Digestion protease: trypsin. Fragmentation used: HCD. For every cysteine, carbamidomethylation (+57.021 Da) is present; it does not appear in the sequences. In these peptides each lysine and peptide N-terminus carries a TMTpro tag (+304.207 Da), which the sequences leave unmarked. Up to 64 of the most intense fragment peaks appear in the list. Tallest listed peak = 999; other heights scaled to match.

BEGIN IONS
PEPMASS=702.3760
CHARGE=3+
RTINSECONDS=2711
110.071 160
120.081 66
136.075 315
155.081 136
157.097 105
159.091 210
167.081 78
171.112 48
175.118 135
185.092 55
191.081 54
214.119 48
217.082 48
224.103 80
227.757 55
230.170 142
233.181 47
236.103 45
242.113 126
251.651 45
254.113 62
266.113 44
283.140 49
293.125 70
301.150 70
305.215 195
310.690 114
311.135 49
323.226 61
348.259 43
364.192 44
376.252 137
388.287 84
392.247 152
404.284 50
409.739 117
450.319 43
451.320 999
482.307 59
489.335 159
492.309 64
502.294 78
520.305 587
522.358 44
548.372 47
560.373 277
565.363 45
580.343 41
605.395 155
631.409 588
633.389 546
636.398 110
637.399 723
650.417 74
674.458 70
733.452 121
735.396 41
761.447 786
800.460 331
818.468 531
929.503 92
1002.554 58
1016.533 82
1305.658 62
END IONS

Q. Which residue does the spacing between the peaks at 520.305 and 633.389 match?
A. That is a gap of 113.084, so it matches leucine or isoleucine (L/I) (residue mass 113.084).

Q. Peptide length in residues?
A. Residues: 13.

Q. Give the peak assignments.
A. y1 +K 451.320, y2 +W 637.399, y3 +Y 800.460, y4 +E 929.503, y5 +S 1016.533, b1 +S 392.247, b2 +Q 520.305, b3 +L 633.389, b4 +Q 761.447, b5 +G 818.468, b7 +PS 1002.554, b10 +SSE 1305.658, y2-NH3²⁺ 310.690, b2-H2O 502.294, a2 492.309, a3 605.395, a4 733.452, int GP 155.081, int PS-CO 157.097, int PS-H2O 167.081, int PS 185.092, int SE 217.082, int GPS-H2O 224.103, int GPS 242.113, int QGP 283.140, immonium Y 136.075, immonium W 159.091, intact tag 305.215

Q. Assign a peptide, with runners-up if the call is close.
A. SQLQGPSSSEYWK (near certain)

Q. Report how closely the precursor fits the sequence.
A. m/z calculated: 702.3768. Resulting error: -1.2 ppm.